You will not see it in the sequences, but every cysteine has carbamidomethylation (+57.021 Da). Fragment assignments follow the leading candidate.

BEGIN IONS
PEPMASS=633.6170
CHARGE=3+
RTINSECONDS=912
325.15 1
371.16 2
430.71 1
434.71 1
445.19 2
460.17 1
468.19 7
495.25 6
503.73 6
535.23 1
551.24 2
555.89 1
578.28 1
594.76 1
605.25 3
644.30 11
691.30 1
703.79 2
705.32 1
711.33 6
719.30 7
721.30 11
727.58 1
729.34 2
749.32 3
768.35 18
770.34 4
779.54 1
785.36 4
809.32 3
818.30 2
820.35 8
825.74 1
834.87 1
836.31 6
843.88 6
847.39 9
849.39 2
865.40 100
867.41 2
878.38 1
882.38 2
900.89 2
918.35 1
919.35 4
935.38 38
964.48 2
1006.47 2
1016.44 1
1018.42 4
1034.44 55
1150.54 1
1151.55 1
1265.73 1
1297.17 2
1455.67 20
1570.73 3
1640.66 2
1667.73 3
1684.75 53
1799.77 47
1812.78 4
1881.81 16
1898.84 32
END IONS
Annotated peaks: y4 495.25, y6 +TD 711.33, y7 +G 768.35, y8 +P 865.40, y9 +V 964.48, y11 +GE 1150.54, y12++ +H 644.30, y14 +PA 1455.67, y15++ +N 785.36, y16 +D 1684.75, y17 +D 1799.77, b7 749.32, b9 +GE 935.38, b9++ 468.19, b10 +V 1034.44, b12++ +PG 594.76, y8-H2O 847.39, y16-NH3 1667.73, b9-NH3 918.35, b10-H2O 1016.44, parent 1898.84, PGTDAY internal 605.25, y11 isotope 1151.55
Best match: VDDNPAHGEVPGTDAYNK
P(correct): 0.99
Alternatives: none found
Modified residues: none
Chemical formula: C80H119N23O31
Monoisotopic mass: 1897.8442 Da
Mass error: -7.9 ppm
Matched intensity: 77%
Bonds covered: 11 of 17
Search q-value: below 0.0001
Protein: Uncharacterized protein (PDIGIT_LOCUS12873, A0A9W4XT57)
Position in protein: 60-77
Organism: Periconia digitata

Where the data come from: Source species: Periconia digitata. The enzyme used for digestion was trypsin. MS used: timsTOF Pro.